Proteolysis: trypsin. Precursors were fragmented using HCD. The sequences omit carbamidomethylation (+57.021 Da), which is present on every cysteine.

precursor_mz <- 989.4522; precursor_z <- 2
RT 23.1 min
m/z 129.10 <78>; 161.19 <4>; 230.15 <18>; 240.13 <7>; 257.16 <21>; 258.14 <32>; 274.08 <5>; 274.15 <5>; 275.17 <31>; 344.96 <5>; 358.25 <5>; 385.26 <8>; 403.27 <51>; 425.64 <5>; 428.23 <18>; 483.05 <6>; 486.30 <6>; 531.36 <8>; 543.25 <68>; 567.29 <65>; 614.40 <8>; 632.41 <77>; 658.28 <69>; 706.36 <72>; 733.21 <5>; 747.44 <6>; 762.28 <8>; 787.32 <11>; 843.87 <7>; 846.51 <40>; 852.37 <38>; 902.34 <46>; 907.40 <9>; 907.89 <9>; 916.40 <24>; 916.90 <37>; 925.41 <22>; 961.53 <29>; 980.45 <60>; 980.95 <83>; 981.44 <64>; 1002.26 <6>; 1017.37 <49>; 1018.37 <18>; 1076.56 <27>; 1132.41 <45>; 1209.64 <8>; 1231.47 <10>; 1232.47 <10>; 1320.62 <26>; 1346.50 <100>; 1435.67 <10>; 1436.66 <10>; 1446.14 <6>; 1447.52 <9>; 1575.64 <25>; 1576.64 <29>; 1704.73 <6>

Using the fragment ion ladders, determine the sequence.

The precursor is at m/z 989.4522, its charge is 2+, and its neutral mass is 1976.890 Da.

With water plus a proton (19.018) as the starting point, the y ladder from the C-terminus reads:
y2 275.17: +256.15 = a gap consistent with K + Q
y3 403.27: +128.10 = K
y4 531.36: +128.09 = K
y5 632.41: +101.05 = T
y6 747.44: +115.03 = D
y7 846.51: +99.07 = V
y8 961.53: +115.02 = D
y9 1076.56: +115.03 = D
y11 1320.62: +244.06 = a gap consistent with D + E
y12 1435.67: +115.05 = D
End of the y ladder to MH+: 542.23 = a stretch of undetermined residues

b fragments, read from the N-terminus, starting with one proton (1.007):
b? 428.23: +427.22 = a stretch of undetermined residues
b? 543.25: +115.02 = D
b? 658.28: +115.03 = D
b? 787.32: +129.04 = E
b? 902.34: +115.02 = D
b? 1017.37: +115.03 = D
b? 1132.41: +115.04 = D
b? 1231.47: +99.06 = V
b? 1346.50: +115.03 = D
b? 1575.64: +229.14 = a gap consistent with K + T
Gap from the last b ion to MH+ - H2O: 384.25 = a stretch of undetermined residues

Result: [gap 427.22]DDEDDDVDTKK[gap 256.15], incomplete where a mass is shown.

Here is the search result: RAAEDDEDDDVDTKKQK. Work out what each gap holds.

427.22 = RAAE (calculated 427.218)
256.15 = QK (calculated 256.154)
Calculated mass 1976.892 Da; observed 1976.890 Da.

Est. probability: 99%
Peak assignments:
- 129.10: y1-H2O
- 230.15: int. TK
- 257.16: y2-H2O
- 258.14: y2-NH3
- 275.17: y2
- 358.25: int. TKK
- 385.26: y3-H2O
- 403.27: y3
- 428.23: b4
- 486.30: int. TKKQ
- 531.36: y4
- 543.25: b5
- 614.40: y5-H2O
- 632.41: y5
- 658.28: b6
- 747.44: y6
- 787.32: b7
- 843.87: b15-NH3(2+)
- 846.51: y7
- 852.37: b15(2+)
- 902.34: b8
- 907.40: b16-H2O(2+)
- 907.89: b16-NH3(2+)
- 916.40: b16(2+)
- 916.90: b16(2+) 13C
- 961.53: y8
- 980.45: p-H2O(2+)
- 980.95: p-NH3(2+)
- 1017.37: b9
- 1076.56: y9
- 1132.41: b10
- 1231.47: b11
- 1232.47: b11 13C
- 1320.62: y11
- 1346.50: b12
- 1435.67: y12
- 1436.66: y12 13C
- 1575.64: b14
- 1576.64: b14 13C